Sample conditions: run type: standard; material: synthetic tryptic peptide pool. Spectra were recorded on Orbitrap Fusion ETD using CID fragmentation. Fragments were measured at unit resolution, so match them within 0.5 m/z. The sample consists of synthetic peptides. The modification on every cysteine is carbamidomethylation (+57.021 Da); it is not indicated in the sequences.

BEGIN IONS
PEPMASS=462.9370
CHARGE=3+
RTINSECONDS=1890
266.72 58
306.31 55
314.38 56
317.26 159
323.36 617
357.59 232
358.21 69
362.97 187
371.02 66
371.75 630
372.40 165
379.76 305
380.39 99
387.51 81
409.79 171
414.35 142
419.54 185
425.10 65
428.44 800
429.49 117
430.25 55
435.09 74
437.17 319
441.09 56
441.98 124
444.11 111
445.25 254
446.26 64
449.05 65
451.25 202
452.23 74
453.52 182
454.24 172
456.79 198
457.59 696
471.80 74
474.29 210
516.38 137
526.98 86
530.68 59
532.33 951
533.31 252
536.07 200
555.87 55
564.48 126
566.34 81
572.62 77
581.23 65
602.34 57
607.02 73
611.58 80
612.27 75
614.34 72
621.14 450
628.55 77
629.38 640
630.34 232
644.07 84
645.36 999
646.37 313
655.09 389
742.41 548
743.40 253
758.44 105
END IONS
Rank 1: VQSIQGELSKLGK (high)
Mods: none
Elemental formula: C60H107N17O20
Precursor error: +1.0 ppm
Matched intensity: 48%
Bonds covered: 5 of 12
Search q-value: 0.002
Measured neutral mass: 1385.789 Da
Cleavage: one end was not made by the enzyme
Order not shown by the fragments: V1-E7, L11-G12
Matched peaks: {"317.26": "y3", "445.25": "y4", "532.33": "y5", "645.36": "y6", "323.36": "y6²⁺", "742.41": "b7", "371.75": "b7²⁺", "428.44": "b8²⁺", "536.07": "b10²⁺", "621.14": "b12²⁺", "387.51": "y11³⁺ or y7²⁺", "446.26": "y4+i", "533.31": "y5+i", "646.37": "y6+i", "743.40": "b7+i"}